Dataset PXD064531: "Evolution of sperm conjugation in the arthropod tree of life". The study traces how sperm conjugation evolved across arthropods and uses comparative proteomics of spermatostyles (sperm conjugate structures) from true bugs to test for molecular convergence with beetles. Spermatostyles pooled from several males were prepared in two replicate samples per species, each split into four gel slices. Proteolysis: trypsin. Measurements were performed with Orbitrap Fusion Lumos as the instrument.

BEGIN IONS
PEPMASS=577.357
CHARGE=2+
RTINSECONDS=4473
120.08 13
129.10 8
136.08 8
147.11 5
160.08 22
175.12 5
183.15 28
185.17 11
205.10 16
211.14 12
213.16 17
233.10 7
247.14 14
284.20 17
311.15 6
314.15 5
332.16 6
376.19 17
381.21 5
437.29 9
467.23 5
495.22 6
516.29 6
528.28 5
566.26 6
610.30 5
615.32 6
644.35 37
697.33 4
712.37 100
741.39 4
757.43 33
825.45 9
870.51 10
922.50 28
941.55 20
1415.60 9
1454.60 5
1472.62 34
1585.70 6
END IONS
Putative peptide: VLAILGAGVQGR
Posterior probability: 99%
PTMs: none
Chemical formula: C51H92N16O14
Monoisotopic mass: 1152.6979 Da
Bond coverage: 6 of 11
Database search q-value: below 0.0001
Stretches of unproven order: V1-L2, G6-A7, G8-G11
Assignments: 175.12 y1, 516.29 y5, 644.35 y7, 757.43 y8, 870.51 y9, 941.55 y10, 213.16 b2, 284.20 b3, 185.17 a2